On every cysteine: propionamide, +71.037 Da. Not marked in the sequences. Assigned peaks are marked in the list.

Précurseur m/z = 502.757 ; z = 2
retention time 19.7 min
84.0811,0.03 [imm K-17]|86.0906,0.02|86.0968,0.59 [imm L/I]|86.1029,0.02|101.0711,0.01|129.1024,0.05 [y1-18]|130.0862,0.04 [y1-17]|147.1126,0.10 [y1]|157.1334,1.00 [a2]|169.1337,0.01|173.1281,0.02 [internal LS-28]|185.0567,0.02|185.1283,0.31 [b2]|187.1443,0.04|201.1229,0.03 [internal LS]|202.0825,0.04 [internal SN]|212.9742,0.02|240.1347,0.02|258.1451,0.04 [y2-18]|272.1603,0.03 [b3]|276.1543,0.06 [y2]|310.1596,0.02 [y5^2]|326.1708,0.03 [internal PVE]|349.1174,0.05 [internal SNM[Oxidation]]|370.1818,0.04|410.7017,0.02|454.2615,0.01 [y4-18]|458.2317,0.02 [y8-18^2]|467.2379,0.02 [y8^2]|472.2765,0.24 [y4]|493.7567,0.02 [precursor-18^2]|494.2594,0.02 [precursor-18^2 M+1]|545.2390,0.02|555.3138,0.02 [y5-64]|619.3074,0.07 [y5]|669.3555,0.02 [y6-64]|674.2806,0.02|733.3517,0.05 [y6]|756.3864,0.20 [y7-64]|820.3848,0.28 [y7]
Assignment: ALSNM[Oxidation]PVEK (99%)
Calculated monoisotopic mass: 1003.5008 Da
Share of listed intensity explained: 93%
Backbone bonds with an ion: 7 of 8
Neutral mass: 1003.499 Da
Order taken from the database: P6-V7

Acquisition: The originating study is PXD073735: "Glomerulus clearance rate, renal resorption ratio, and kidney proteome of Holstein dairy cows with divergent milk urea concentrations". Material from Bos taurus was analysed. Recorded for this sample: strain: German Holstein; material: kidney cortex and medulla; medium: total mixed ration, 15% crude protein. Digestion of the proteins employed trypsin. Instrument of acquisition: Q Exactive HF.